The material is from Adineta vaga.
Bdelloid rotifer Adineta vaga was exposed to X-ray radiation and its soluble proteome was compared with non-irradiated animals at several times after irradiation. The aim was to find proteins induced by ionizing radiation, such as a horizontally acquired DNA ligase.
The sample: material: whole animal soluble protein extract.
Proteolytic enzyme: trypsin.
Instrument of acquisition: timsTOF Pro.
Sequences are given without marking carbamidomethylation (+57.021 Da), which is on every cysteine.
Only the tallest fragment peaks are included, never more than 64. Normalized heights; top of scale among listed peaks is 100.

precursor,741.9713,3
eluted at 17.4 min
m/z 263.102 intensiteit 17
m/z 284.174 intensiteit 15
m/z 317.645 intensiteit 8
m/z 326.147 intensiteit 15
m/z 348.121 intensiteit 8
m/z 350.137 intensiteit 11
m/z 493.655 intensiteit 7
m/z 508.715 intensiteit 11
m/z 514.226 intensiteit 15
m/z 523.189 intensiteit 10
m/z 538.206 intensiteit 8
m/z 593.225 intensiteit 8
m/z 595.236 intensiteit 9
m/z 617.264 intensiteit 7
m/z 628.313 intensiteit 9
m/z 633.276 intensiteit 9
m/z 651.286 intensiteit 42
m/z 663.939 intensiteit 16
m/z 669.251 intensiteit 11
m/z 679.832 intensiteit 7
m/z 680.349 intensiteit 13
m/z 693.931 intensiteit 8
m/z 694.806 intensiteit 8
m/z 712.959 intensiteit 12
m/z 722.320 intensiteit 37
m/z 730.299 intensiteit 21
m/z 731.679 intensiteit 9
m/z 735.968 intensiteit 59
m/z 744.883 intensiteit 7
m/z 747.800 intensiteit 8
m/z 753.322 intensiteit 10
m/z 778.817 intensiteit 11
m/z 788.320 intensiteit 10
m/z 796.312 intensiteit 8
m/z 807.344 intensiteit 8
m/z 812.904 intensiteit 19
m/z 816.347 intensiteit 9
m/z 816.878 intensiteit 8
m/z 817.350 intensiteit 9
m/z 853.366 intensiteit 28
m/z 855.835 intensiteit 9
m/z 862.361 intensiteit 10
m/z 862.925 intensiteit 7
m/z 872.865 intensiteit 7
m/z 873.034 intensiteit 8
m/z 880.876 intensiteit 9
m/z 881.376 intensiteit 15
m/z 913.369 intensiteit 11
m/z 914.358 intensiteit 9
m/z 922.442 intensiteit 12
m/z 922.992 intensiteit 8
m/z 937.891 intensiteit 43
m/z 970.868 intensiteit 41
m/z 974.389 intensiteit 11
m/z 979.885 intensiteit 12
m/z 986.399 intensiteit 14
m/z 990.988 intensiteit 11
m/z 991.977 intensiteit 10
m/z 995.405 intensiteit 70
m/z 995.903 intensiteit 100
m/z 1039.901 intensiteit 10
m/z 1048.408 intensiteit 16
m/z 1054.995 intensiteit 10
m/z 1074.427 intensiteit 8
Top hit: SFDNEQDRDTYMAHDDHK
Reliability: confident, 99%
PTMs: none
Monoisotopic mass: 2222.8923 Da
Mass error: -0.1 ppm
Bonds covered: 13 of 17
Observed mass: 2222.892 Da
Termini: one end was not made by the enzyme
Ions assigned:
m/z 263.102 intensiteit 17 "internal-FD"
m/z 284.174 intensiteit 15 "y2"
m/z 317.645 intensiteit 8 "?"
m/z 326.147 intensiteit 15 "y5++"
m/z 348.121 intensiteit 8 "?"
m/z 350.137 intensiteit 11 "b3"
m/z 493.655 intensiteit 7 "?"
m/z 508.715 intensiteit 11 "y8++"
m/z 514.226 intensiteit 15 "y4"
m/z 523.189 intensiteit 10 "?"
m/z 538.206 intensiteit 8 "?"
m/z 593.225 intensiteit 8 "b5"
m/z 595.236 intensiteit 9 "?"
m/z 617.264 intensiteit 7 "?"
m/z 628.313 intensiteit 9 "?"
m/z 633.276 intensiteit 9 "y5-H2O"
m/z 651.286 intensiteit 42 "y5"
m/z 663.939 intensiteit 16 "y16+++"
m/z 669.251 intensiteit 11 "?"
m/z 679.832 intensiteit 7 "?"
m/z 680.349 intensiteit 13 "?"
m/z 693.931 intensiteit 8 "?"
m/z 694.806 intensiteit 8 "y11++"
m/z 712.959 intensiteit 12 "y17+++"
m/z 722.320 intensiteit 37 "y6"
m/z 730.299 intensiteit 21 "?"
m/z 731.679 intensiteit 9 "?"
m/z 735.968 intensiteit 59 "precursor-H2O+++"
m/z 744.883 intensiteit 7 "?"
m/z 747.800 intensiteit 8 "?"
m/z 753.322 intensiteit 10 "?"
m/z 778.817 intensiteit 11 "b13-NH3++"
m/z 788.320 intensiteit 10 "?"
m/z 796.312 intensiteit 8 "?"
m/z 807.344 intensiteit 8 "y13-H2O++"
m/z 812.904 intensiteit 19 "?"
m/z 816.347 intensiteit 9 "y13++"
m/z 816.878 intensiteit 8 "?"
m/z 817.350 intensiteit 9 "?"
m/z 853.366 intensiteit 28 "y7"
m/z 855.835 intensiteit 9 "b14++"
m/z 862.361 intensiteit 10 "?"
m/z 862.925 intensiteit 7 "?"
m/z 872.865 intensiteit 7 "?"
m/z 873.034 intensiteit 8 "?"
m/z 880.876 intensiteit 9 "y14++"
m/z 881.376 intensiteit 15 "y14++ isotope"
m/z 913.369 intensiteit 11 "b15++"
m/z 914.358 intensiteit 9 "?"
m/z 922.442 intensiteit 12 "?"
m/z 922.992 intensiteit 8 "?"
m/z 937.891 intensiteit 43 "y15++"
m/z 970.868 intensiteit 41 "b16++"
m/z 974.389 intensiteit 11 "b8-H2O"
m/z 979.885 intensiteit 12 "?"
m/z 986.399 intensiteit 14 "y16-H2O++"
m/z 990.988 intensiteit 11 "?"
m/z 991.977 intensiteit 10 "?"
m/z 995.405 intensiteit 70 "y16++"
m/z 995.903 intensiteit 100 "y16++ isotope"
m/z 1039.901 intensiteit 10 "?"
m/z 1048.408 intensiteit 16 "?"
m/z 1054.995 intensiteit 10 "?"
m/z 1074.427 intensiteit 8 "?"